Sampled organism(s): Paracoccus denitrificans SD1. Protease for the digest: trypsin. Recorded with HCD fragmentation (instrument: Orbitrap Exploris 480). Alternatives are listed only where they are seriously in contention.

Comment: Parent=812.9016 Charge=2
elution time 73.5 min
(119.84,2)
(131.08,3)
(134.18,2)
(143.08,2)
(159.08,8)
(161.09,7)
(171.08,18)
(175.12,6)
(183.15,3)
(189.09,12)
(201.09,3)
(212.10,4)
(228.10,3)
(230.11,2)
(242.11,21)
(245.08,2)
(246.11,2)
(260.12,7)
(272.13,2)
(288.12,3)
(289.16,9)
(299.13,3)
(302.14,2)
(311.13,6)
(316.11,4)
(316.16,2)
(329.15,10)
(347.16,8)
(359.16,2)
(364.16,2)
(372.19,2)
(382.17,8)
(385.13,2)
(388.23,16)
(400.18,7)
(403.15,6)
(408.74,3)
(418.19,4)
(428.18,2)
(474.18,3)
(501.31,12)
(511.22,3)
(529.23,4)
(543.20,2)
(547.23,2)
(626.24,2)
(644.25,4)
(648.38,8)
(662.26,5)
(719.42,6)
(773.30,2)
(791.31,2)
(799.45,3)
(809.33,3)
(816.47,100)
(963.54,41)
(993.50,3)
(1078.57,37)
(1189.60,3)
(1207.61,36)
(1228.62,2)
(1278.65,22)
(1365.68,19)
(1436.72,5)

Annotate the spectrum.
131.08 internal SA-CO, 159.08 internal SA, 161.09 a2, 171.08 b2-H2O, 175.12 y1, 189.09 b2, 201.09 internal AE, 212.10 internal ASA-H2O, 228.10 internal SAS-H2O, 230.11 internal ASA, 242.11 b3-H2O, 245.08 internal ED, 246.11 internal SAS, 260.12 b3, 272.13 y2-NH3, 288.12 internal SAE, 289.16 y2, 316.11 internal AED, 316.16 internal FPA, 329.15 b4-H2O, 347.16 b4, 359.16 internal ASAE, 388.23 y3, 400.18 b5-H2O, 403.15 internal SAED, 408.74 y7 2+, 418.19 b5, 501.31 y4, 529.23 b6-H2O, 547.23 b6, 644.25 b7-H2O, 648.38 y5, 662.26 b7, 719.42 y6, 791.31 b8-H2O, 799.45 y7-NH3, 809.33 b8, 816.47 y7, 963.54 y8, 1078.57 y9, 1189.60 y10-H2O, 1207.61 y10, 1278.65 y11, 1365.68 y12, 1436.72 y13

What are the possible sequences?
1. TSASAEDFPAFIVNR: firm, 99%

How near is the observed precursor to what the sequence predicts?
We calculate m/z 812.9019, so the error is -0.4 ppm.

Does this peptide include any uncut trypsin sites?
None.

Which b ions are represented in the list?
b2, b3, b4, b5, b6, b7 and b8.

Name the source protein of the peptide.
3-hydroxyacyl-CoA dehydrogenase (Pden_2552, A1B545), residues 177 to 191.